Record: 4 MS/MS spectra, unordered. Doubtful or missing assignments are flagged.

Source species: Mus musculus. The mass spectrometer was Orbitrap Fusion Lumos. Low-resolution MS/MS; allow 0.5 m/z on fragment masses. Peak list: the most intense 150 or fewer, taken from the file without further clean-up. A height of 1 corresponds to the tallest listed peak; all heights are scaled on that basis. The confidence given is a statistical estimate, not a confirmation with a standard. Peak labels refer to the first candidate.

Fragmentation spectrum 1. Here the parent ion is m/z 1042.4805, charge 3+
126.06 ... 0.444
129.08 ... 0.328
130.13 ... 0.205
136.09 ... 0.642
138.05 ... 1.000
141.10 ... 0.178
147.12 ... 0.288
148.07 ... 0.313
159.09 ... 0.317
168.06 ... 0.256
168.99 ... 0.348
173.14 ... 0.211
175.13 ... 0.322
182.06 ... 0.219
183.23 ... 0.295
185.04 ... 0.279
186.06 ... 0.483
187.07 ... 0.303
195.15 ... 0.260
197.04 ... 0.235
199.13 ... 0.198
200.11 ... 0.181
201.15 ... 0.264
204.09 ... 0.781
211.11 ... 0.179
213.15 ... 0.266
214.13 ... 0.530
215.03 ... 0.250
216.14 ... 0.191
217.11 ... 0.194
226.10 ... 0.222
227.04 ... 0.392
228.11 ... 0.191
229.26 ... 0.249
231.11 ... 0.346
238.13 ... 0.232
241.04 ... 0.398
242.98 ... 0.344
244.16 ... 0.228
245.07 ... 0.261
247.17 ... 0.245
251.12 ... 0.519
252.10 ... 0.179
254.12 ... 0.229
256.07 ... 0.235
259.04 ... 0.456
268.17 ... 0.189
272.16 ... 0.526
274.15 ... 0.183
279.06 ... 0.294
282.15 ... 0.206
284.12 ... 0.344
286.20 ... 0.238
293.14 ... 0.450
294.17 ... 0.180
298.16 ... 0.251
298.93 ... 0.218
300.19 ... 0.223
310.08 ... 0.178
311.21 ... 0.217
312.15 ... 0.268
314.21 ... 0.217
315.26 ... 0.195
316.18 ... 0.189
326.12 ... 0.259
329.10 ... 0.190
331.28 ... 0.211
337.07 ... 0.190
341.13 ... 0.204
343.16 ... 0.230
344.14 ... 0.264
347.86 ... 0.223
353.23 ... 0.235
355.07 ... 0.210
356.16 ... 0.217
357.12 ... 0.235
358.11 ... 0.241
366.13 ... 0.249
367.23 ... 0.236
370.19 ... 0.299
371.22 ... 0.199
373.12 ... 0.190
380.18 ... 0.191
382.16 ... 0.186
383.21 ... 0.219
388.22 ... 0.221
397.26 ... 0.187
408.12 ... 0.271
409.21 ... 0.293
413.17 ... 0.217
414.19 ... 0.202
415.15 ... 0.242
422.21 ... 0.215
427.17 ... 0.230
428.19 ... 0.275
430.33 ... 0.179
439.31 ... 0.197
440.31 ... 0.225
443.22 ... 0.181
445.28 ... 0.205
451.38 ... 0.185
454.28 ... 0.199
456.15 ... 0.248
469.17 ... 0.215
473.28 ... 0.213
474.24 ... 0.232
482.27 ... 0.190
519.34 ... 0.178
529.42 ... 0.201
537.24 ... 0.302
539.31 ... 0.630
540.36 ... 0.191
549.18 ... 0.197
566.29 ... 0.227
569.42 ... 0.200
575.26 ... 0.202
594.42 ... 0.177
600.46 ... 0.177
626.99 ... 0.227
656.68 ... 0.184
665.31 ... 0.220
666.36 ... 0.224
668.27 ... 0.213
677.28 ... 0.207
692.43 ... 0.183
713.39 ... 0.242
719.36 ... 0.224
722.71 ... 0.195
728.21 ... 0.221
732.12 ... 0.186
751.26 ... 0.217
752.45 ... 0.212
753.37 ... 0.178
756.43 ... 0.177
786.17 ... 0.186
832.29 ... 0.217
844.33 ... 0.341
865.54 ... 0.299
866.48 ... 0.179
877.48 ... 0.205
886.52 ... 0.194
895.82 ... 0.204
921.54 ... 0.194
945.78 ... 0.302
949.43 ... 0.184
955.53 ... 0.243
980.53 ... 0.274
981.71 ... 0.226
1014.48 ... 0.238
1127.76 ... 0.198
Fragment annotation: nothing assigned
ID: no reliable match
Neutral mass: 3124.420 Da

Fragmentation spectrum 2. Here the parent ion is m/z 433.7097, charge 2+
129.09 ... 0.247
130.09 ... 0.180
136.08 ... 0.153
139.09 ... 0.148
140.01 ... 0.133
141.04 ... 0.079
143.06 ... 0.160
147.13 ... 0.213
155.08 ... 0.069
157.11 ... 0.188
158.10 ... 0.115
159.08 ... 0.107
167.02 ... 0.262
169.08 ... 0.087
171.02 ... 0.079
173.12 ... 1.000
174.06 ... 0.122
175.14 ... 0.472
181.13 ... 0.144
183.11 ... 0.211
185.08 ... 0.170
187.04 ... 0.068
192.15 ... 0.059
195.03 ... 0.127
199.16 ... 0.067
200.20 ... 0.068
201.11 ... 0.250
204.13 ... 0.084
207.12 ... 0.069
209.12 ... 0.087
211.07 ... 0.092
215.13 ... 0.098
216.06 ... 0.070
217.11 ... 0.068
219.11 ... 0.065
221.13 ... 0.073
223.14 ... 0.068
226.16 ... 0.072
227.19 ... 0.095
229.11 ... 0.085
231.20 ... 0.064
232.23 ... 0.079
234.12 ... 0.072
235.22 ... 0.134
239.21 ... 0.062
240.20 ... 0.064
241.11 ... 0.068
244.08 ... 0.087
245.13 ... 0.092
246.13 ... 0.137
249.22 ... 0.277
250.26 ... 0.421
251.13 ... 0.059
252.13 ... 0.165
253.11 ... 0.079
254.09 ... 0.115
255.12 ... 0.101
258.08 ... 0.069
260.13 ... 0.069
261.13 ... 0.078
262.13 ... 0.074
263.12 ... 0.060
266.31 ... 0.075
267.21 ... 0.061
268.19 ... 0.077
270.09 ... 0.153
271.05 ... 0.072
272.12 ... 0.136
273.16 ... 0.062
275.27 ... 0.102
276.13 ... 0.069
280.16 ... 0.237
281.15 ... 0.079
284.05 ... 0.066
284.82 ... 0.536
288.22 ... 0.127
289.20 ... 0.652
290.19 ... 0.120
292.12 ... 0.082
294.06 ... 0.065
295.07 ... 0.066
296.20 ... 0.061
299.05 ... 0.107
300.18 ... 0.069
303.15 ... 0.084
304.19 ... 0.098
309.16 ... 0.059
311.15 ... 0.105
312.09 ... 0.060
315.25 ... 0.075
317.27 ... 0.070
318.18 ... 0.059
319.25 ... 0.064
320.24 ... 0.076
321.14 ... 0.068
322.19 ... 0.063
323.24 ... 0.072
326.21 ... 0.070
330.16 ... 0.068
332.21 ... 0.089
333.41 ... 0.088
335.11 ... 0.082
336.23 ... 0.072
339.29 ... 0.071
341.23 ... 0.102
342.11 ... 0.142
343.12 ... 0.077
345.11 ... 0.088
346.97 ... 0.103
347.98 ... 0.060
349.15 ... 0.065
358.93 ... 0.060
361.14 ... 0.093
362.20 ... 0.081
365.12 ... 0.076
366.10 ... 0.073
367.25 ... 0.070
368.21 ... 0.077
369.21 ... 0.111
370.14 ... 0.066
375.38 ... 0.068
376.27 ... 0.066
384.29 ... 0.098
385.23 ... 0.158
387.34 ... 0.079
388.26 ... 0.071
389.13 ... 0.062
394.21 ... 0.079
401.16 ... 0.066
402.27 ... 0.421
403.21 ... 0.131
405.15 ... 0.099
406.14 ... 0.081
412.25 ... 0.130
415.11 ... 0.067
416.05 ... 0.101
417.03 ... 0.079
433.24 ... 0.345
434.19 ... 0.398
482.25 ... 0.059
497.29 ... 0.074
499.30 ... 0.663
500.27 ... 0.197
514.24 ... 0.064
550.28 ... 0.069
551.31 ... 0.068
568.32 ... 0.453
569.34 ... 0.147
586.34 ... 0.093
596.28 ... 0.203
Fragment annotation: 175.14 = y1, 232.23 = y2, 289.20 = y3, 402.27 = y4, 499.30 = y5, 250.26 = y5++, 201.11 = b2, 368.21 = b3, 157.11 = y1-H2O, 215.13 = y2-NH3, 272.12 = y3-NH3, 568.32 = y6-H3PO4, 284.82 = y6-H3PO4++, 183.11 = b2-H2O, 270.09 = b3-H3PO4, 173.12 = a2, 403.21 = y4 13C, 500.27 = y5 13C, 569.34 = y6-H3PO4 13C
ID: SLS(ph)PLGGR
How sure: high
Runners-up: S(ph)LSPLGGR (very low)
Too few site-determining ions to place the modification firmly.
Precursor error: -1.2 ppm
Bond coverage: 6 of 7
Neutral mass: 865.405 Da

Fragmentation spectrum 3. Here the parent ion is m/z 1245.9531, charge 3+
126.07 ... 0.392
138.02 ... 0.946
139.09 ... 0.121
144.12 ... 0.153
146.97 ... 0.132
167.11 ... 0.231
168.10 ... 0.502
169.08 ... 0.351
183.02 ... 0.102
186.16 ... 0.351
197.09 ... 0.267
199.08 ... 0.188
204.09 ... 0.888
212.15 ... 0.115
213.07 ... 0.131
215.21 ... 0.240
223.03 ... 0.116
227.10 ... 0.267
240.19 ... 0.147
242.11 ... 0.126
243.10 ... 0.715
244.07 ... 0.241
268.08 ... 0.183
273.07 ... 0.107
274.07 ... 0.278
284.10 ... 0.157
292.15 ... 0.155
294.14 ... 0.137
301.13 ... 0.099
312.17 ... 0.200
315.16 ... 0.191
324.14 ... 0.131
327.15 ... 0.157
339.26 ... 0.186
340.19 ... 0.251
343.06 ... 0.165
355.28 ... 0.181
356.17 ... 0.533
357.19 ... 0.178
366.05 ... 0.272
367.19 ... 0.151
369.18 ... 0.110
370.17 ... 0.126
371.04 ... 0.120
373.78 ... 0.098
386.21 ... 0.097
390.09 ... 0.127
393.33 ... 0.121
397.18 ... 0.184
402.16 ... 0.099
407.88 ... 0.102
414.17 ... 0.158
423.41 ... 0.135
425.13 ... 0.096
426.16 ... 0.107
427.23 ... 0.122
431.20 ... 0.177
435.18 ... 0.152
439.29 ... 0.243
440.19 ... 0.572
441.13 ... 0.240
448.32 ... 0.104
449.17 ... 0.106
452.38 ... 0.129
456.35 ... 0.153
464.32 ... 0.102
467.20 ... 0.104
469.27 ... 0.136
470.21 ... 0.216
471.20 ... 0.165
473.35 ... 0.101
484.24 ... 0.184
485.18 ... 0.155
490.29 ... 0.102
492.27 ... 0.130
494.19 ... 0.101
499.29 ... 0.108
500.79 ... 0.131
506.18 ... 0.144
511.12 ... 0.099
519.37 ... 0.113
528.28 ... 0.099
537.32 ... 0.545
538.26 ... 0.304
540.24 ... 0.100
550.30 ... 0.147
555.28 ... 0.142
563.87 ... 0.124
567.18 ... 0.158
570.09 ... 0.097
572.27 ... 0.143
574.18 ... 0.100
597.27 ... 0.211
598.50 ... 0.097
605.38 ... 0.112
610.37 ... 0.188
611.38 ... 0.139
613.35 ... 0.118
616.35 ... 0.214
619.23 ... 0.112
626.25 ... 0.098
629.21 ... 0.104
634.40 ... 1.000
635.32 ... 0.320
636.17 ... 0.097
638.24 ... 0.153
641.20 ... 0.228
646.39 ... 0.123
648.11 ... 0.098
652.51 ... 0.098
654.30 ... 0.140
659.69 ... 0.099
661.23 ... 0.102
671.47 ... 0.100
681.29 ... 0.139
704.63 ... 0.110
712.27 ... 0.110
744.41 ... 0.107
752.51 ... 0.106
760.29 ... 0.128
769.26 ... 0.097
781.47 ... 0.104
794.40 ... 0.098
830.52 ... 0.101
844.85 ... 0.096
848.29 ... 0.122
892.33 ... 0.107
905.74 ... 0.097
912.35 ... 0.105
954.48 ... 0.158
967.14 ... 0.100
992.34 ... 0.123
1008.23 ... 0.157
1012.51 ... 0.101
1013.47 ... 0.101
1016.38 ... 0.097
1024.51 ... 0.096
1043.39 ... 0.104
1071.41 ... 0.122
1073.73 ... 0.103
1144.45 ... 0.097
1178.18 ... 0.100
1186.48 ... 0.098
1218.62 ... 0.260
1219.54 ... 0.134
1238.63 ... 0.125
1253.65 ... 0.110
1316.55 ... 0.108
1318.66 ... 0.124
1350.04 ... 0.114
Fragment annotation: nothing assigned
ID: none found
Neutral mass: 3734.837 Da

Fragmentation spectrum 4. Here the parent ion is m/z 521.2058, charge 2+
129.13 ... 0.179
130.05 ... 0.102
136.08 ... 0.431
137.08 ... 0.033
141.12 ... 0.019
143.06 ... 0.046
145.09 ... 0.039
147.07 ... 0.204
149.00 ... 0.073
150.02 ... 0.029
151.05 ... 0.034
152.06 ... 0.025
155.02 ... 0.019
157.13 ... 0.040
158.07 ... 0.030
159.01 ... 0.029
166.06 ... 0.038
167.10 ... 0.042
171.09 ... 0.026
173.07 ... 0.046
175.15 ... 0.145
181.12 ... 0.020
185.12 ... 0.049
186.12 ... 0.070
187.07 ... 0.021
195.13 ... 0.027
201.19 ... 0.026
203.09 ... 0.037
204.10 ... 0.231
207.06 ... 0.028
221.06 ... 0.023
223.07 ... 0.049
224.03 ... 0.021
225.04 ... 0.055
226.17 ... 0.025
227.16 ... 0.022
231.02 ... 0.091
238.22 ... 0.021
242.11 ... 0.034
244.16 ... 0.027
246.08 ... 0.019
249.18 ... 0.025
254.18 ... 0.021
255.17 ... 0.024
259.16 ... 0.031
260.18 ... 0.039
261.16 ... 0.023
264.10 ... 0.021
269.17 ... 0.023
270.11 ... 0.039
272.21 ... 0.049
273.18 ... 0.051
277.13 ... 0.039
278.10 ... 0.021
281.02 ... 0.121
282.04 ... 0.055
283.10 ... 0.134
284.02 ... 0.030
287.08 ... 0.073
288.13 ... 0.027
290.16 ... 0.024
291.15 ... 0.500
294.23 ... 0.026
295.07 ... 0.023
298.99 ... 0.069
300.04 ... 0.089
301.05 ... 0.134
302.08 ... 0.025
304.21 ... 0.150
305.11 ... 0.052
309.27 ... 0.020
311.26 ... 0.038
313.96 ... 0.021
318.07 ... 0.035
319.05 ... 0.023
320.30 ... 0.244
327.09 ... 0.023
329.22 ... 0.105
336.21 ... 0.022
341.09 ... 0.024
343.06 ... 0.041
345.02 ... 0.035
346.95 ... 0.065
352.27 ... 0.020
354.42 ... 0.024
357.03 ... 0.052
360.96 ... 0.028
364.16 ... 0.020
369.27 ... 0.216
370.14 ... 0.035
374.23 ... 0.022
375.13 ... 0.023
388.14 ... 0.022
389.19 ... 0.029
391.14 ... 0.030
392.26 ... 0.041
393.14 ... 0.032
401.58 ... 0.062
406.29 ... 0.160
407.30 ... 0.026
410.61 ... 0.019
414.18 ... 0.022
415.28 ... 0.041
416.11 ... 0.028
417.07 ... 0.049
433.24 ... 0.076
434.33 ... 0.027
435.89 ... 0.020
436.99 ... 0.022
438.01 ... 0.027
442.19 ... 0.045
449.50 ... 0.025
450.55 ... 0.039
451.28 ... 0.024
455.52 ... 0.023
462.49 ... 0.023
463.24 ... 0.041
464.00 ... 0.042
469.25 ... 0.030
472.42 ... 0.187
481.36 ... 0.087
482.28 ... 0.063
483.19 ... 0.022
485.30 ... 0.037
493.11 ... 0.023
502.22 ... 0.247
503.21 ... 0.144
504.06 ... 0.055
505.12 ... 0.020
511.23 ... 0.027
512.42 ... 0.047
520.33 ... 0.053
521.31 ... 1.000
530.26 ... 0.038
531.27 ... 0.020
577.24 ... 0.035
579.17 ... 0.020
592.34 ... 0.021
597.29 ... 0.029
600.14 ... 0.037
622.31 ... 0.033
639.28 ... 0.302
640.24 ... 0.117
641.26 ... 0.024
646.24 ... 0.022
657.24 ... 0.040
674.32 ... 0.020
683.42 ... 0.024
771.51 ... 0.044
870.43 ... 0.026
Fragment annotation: 147.07 = y1, 204.10 = y2, 301.05 = y3, 503.21 = y5, 640.24 = y6, 129.13 = y1-H2O, 186.12 = y2-H2O, 283.10 = y3-H2O, 622.31 = y6-H2O, 141.12 = b2-H3PO4, 304.21 = b3-H3PO4, 472.42 = parent-H3PO4++, 512.42 = parent-H2O++, 136.08 = immonium Y, 504.06 = y5 13C, 641.26 = y6 13C
ID: T(ph)GYHSDPGK
How sure: high
Runners-up: TGY(ph)HSDPGK (very low)
Too few site-determining ions to place the modification firmly.
Precursor error: +0.6 ppm
Bond coverage: 5 of 8
Neutral mass: 1040.397 Da